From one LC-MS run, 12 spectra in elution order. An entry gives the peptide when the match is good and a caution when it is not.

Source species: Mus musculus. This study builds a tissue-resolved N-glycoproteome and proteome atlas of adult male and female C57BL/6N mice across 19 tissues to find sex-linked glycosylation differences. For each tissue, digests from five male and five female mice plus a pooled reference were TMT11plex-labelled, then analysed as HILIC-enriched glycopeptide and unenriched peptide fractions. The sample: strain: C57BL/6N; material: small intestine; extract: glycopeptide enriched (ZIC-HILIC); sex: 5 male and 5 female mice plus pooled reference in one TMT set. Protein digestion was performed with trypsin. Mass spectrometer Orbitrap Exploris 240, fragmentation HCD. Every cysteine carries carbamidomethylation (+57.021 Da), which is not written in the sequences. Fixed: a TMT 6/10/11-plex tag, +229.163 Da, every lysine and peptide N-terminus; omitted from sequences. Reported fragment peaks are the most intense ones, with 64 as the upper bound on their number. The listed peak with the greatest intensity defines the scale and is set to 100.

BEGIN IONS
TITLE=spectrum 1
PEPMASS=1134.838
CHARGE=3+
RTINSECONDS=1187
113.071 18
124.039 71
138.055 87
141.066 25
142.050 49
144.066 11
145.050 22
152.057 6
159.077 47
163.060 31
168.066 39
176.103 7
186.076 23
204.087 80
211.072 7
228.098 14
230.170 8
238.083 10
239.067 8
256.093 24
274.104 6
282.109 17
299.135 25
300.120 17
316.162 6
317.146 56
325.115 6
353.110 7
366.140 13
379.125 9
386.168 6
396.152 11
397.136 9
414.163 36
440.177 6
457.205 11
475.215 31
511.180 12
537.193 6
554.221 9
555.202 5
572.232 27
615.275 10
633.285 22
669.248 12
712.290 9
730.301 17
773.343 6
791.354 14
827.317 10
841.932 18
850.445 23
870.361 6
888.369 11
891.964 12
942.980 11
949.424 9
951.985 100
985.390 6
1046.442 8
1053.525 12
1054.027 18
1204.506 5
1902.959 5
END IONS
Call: no confident match

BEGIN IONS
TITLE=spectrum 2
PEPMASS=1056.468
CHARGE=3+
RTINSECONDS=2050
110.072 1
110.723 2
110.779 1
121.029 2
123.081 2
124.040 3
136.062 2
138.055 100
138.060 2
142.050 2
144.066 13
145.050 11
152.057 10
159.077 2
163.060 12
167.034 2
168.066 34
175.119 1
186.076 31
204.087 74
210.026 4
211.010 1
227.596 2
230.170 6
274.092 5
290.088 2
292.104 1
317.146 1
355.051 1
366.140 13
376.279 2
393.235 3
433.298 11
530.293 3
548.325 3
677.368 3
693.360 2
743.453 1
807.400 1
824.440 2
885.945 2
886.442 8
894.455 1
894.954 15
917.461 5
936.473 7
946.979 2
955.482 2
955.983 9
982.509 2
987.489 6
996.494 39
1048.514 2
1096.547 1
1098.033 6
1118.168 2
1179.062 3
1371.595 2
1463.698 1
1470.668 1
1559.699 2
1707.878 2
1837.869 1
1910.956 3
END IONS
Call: YHYNGTFEDGK plus an N-glycan near 1378 Da; its composition is open
Chance of being right: 0.90
Marked peaks: y1 (376.28) | y2 (433.30) | y3 (548.33) | y4 (677.37) | y5 (824.44) | y7 (982.51) | y8 (1096.55) | b1 (393.24) | b2 (530.29) | b3 (693.36) | b4 (807.40) | HexNAc fragment (138.06) | HexNAc fragment (144.07) | HexNAc-2H2O (168.07) | HexNAc-H2O (186.08) | HexNAc (204.09) | HexHexNAc (366.14) | Y0++ (894.95) | Y1++ (996.49) | Y2++ (1098.03) | Y3++ (1179.06) | GT internal (159.08) | imm(H) (110.07) | intact tag (230.17)

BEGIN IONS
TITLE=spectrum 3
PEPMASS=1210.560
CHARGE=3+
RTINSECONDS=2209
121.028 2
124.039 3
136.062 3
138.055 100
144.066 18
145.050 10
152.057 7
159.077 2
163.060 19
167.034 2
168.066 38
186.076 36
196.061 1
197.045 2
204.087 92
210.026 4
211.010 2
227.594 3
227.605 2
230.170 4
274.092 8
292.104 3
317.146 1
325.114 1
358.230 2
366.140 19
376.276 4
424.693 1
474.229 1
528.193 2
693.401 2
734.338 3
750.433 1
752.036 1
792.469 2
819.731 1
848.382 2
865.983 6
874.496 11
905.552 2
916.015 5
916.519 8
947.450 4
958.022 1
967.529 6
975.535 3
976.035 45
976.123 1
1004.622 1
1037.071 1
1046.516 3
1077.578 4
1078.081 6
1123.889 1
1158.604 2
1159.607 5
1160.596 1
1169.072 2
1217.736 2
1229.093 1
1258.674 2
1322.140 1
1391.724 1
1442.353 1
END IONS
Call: QTCDNVVIVNK, glycosylated (about 1882 Da of glycan, composition uncertain)
Chance of being right: 0.90
Marked peaks: y1 (376.28) | b1 (358.23) | b4 (734.34) | b5 (848.38) | b6 (947.45) | b7 (1046.52) | b8 (1159.61) | b9 (1258.67) | HexNAc fragment (138.06) | HexNAc fragment (144.07) | HexNAc-2H2O (168.07) | HexNAc-H2O (186.08) | HexNAc (204.09) | NeuAc-H2O (274.09) | NeuAc (292.10) | HexHexNAc (366.14) | Hex2HexNAc (528.19) | Y0++ (874.50) | Y1++ (976.04) | Y2++ (1077.58) | Y3++ (1158.60) | intact tag (230.17) | Y2++ iso1 (1078.08)

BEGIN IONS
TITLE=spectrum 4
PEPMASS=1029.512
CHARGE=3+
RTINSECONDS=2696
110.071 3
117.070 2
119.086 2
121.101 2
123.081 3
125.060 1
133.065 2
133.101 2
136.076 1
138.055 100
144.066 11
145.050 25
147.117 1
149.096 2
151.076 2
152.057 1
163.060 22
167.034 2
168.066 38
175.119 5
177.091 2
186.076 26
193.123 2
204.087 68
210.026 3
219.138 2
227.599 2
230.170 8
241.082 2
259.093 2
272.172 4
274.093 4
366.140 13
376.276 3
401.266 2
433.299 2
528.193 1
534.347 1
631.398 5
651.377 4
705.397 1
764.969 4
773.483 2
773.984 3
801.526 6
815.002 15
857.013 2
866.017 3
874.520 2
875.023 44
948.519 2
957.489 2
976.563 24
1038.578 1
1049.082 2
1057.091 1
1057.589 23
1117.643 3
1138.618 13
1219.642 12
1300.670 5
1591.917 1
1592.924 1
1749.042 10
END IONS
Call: VKDLMVINR carrying about 1541 Da of N-glycan of unsettled composition
Chance of being right: 0.90
Marked peaks: y1 (175.12) | b3 (801.53) | b3++ (401.27) | HexNAc fragment (138.06) | HexNAc fragment (144.07) | HexNAc-2H2O (168.07) | HexNAc-H2O (186.08) | HexNAc (204.09) | HexHexNAc (366.14) | Hex2HexNAc (528.19) | Y2+++ (651.38) | Y3+++ (705.40) | Y0++ (773.48) | Y1++ (875.02) | Y2++ (976.56) | Y3++ (1057.59) | Y4++ (1138.62) | Y5++ (1219.64) | Y1 (1749.04) | intact tag (230.17) | Y0++ iso1 (773.98)

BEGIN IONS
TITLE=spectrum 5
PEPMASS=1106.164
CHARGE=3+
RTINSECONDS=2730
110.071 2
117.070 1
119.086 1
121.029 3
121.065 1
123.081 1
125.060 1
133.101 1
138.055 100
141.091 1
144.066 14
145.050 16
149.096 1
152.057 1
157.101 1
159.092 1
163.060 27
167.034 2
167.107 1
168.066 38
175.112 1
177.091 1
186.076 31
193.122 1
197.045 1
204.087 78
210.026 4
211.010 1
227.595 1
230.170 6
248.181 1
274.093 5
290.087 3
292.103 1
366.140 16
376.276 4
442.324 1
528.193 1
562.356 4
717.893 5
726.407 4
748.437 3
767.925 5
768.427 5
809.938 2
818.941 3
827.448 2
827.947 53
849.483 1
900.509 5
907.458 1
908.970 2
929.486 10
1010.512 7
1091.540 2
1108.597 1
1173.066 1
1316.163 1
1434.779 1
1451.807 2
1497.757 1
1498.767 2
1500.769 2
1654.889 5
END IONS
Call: NSTATWWK, glycosylated (about 1865 Da of glycan, composition uncertain)
Chance of being right: 0.90
Marked peaks: y1 (376.28) | y2 (562.36) | y3 (748.44) | y4 (849.48) | y7 (1108.60) | HexNAc fragment (138.06) | HexNAc fragment (144.07) | HexNAc-2H2O (168.07) | HexNAc-H2O (186.08) | HexNAc (204.09) | HexHexNAc (366.14) | Hex2HexNAc (528.19) | Y0++ (726.41) | Y1++ (827.95) | Y2++ (929.49) | Y3++ (1010.51) | Y4++ (1091.54) | Y0 (1451.81) | Y1 (1654.89) | imm(W) (159.09) | intact tag (230.17)

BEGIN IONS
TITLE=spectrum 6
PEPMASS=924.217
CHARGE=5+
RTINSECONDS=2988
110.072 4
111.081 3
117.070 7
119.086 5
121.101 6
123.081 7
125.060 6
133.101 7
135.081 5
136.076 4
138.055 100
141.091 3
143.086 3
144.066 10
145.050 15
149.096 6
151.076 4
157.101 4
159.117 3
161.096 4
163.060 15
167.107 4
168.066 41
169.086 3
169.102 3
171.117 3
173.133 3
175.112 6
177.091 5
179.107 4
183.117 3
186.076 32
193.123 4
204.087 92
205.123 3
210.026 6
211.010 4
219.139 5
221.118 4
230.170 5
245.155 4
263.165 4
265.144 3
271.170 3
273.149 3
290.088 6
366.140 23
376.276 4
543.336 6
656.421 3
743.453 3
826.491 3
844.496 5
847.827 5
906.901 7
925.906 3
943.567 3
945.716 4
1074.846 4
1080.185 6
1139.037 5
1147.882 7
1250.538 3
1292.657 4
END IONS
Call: ALEISTVTCQLNCSDHGHCDSFTK with an N-glycan of about 1379 Da, composition not settled
Chance of being right: 0.90
Marked peaks: y1 (376.28) | b3 (543.34) | b4 (656.42) | b5 (743.45) | b6 (844.50) | b7 (943.57) | b6-H2O (826.49) | HexNAc fragment (138.06) | HexNAc fragment (144.07) | HexNAc-2H2O (168.07) | HexNAc-H2O (186.08) | HexNAc (204.09) | HexHexNAc (366.14) | Y0+++ (1080.19) | Y1+++ (1147.88) | imm(H) (110.07) | intact tag (230.17)

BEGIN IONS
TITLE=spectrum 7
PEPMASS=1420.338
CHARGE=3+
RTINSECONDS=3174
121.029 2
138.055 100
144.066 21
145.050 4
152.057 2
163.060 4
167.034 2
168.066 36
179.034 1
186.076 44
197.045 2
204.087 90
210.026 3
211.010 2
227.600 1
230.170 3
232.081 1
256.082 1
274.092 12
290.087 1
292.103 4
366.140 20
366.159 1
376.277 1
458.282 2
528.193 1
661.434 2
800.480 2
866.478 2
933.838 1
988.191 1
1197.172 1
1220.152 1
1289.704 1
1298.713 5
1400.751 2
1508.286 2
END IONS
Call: NYTADYDKTLIFNK plus an N-glycan near 1865 Da; its composition is open, taking the precursor as the M+1 isotope peak
Chance of being right: 0.90
Marked peaks: y1 (376.28) | y7++ (661.43) | y9++ (800.48) | HexNAc fragment (138.06) | HexNAc fragment (144.07) | HexNAc-2H2O (168.07) | HexNAc-H2O (186.08) | HexNAc (204.09) | HexHexNAc (366.14) | Hex2HexNAc (528.19) | Y2+++ (933.84) | Y0++ (1197.17) | Y1++ (1298.71) | intact tag (230.17)

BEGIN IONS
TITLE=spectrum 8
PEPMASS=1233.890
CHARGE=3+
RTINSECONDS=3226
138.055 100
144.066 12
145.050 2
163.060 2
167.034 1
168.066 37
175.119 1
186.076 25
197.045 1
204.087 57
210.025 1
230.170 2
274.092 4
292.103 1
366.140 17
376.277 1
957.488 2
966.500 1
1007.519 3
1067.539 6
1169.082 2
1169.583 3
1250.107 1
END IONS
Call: unidentified

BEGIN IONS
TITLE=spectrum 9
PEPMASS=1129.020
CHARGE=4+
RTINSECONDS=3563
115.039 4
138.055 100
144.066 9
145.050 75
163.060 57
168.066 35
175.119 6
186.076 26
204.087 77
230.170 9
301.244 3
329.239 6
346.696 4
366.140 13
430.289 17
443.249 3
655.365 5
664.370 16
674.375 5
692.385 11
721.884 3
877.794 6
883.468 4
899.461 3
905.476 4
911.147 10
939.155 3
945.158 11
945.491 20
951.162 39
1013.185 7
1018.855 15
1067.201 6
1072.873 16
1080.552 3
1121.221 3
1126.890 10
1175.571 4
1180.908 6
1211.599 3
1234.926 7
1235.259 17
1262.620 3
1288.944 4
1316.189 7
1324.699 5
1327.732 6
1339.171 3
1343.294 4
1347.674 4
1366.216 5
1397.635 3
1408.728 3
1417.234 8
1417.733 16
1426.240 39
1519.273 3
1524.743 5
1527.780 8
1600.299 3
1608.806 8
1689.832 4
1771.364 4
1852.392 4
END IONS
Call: VWNSTFIEDYKDFDRVR carrying about 1865 Da of N-glycan of unsettled composition
Chance of being right: 0.90
Marked peaks: y1 (175.12) | y3 (430.29) | y5 (692.39) | y5++ (346.70) | y8 (1327.73) | y8++ (664.37) | y8+++ (443.25) | y9++ (721.88) | b1 (329.24) | y5-H2O (674.38) | y8-H2O++ (655.37) | a1 (301.24) | HexNAc fragment (138.06) | HexNAc fragment (144.07) | HexNAc-2H2O (168.07) | HexNAc-H2O (186.08) | HexNAc (204.09) | HexHexNAc (366.14) | Y0+++ (883.47) | Y1+++ (951.16) | Y2+++ (1018.86) | Y3+++ (1072.87) | Y4+++ (1126.89) | Y5+++ (1180.91) | Y0++ (1324.70) | Y1++ (1426.24) | Y2++ (1527.78) | Y3++ (1608.81) | Y4++ (1689.83) | intact tag (230.17)

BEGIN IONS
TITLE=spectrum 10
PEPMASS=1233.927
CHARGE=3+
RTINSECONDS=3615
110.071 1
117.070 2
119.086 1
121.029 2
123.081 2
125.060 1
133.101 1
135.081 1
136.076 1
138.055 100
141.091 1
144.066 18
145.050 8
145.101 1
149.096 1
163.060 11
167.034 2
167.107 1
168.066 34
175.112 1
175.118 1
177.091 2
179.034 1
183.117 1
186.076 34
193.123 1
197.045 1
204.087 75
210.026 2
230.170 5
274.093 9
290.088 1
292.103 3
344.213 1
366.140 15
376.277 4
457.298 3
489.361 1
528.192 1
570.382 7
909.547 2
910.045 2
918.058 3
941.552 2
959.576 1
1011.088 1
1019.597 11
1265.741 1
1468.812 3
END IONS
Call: NILPNITTSYLK carrying about 1865 Da of N-glycan of unsettled composition
Chance of being right: 0.90
Marked peaks: y1 (376.28) | y2 (489.36) | y6 (941.55) | y9 (1265.74) | b1 (344.21) | b2 (457.30) | b3 (570.38) | HexNAc fragment (138.06) | HexNAc fragment (144.07) | HexNAc-2H2O (168.07) | HexNAc-H2O (186.08) | HexNAc (204.09) | HexHexNAc (366.14) | Hex2HexNAc (528.19) | Y0++ (918.06) | Y1++ (1019.60) | imm(Y) (136.08) | intact tag (230.17)

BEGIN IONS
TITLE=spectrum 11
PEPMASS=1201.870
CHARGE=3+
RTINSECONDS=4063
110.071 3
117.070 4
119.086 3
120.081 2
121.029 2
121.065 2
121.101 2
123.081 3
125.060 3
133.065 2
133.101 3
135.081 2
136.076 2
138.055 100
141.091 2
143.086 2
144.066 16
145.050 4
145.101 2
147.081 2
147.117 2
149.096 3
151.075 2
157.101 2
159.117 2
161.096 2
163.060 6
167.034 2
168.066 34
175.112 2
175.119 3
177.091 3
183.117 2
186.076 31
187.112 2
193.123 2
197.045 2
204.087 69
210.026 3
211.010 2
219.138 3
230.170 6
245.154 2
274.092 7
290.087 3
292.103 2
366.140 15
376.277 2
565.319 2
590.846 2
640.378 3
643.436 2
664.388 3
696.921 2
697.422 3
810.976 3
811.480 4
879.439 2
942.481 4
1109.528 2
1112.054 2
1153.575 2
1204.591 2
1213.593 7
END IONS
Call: TYAVYDLFDTAMINNSR with an N-glycan of about 1378 Da, composition not settled, taking the precursor as the M+2 isotope peak
Chance of being right: 0.90
Marked peaks: y1 (175.12) | b3 (565.32) | b4 (664.39) | b6 (942.48) | HexNAc fragment (138.06) | HexNAc fragment (144.07) | HexNAc-2H2O (168.07) | HexNAc-H2O (186.08) | HexNAc (204.09) | HexHexNAc (366.14) | Y0++ (1112.05) | Y1++ (1213.59) | imm(F) (120.08) | imm(Y) (136.08) | intact tag (230.17)

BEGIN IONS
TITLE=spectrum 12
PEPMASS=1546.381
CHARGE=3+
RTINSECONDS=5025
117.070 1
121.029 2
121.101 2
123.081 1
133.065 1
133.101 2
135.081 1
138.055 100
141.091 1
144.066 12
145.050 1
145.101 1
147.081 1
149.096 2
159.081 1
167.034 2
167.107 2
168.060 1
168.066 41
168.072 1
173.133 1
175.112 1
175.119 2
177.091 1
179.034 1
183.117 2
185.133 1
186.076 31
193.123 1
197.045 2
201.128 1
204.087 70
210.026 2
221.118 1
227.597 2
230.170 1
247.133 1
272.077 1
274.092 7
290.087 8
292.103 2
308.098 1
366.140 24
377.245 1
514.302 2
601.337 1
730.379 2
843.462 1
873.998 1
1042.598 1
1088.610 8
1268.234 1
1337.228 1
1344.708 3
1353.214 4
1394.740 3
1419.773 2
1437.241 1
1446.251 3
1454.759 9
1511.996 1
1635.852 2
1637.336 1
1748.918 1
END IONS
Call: FHSELNISESMIPAVIEQYLR plus an N-glycan near 1931 Da; its composition is open, taking the precursor as the M+1 isotope peak
Chance of being right: 0.90
Marked peaks: y1 (175.12) | y9 (1088.61) | y12 (1419.77) | y14 (1635.85) | y15 (1748.92) | b1 (377.25) | b2 (514.30) | b3 (601.34) | b4 (730.38) | b5 (843.46) | HexNAc fragment (138.06) | HexNAc fragment (144.07) | HexNAc-2H2O (168.07) | HexNAc-H2O (186.08) | HexNAc (204.09) | HexHexNAc (366.14) | Y0++ (1353.21) | Y1++ (1454.76) | Y3++ (1637.34) | intact tag (230.17)